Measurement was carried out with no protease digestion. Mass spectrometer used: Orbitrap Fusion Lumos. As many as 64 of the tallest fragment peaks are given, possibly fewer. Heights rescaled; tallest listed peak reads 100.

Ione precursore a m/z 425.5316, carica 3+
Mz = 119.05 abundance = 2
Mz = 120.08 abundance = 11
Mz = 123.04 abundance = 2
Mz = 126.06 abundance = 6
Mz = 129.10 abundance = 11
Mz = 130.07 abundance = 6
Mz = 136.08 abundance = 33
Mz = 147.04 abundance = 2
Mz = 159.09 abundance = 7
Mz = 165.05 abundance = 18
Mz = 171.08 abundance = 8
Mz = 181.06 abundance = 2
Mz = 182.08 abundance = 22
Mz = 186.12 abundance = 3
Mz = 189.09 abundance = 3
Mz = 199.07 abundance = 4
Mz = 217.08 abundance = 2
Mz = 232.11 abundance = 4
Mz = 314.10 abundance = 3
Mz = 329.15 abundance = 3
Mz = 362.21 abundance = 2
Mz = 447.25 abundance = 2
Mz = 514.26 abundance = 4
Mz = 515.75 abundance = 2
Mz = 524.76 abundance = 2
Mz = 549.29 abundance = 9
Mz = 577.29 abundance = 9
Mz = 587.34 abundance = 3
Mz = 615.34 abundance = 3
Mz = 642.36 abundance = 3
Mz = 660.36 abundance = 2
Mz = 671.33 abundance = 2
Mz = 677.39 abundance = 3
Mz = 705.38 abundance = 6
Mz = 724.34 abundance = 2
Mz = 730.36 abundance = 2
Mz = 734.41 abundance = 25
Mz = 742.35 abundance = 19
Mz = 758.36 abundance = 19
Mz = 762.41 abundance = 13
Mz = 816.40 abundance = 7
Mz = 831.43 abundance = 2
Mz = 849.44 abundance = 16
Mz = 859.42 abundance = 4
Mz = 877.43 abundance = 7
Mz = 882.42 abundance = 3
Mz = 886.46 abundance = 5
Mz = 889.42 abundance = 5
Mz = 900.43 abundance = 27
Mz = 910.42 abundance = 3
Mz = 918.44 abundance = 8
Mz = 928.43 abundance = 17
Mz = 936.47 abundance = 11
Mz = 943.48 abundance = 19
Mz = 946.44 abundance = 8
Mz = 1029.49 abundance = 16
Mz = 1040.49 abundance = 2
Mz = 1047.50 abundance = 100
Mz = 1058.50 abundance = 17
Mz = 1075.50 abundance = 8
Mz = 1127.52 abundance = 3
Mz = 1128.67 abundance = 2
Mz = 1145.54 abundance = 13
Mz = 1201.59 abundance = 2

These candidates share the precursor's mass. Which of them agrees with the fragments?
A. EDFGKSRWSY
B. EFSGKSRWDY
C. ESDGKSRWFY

Result: C, ESDGKSRWFY. Totals of matched b and y ions: 3 for A, 2 for B and 10 for C.

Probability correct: 0.99
Marked peaks: 182.08 is y_1 | 329.15 is y_2 | 671.33 is y_4 | 758.36 is y_5 | 886.46 is y_6 | 943.48 is y_7 | 1058.50 is y_8 | 1145.54 is y_9 | 217.08 is b_2 | 946.44 is b_8 | 1040.49 is y_8-H2O | 1127.52 is y_9-H2O | 199.07 is b_2-H2O | 314.10 is b_3-H2O | 742.35 is b_7-H2O | 928.43 is b_8-H2O | 1075.50 is b_9-H2O | 189.09 is a_2 | 918.44 is a_8 | 577.29 is internal-SRWF | 120.08 is imm(F) | 136.08 is imm(Y) | 159.09 is imm(W)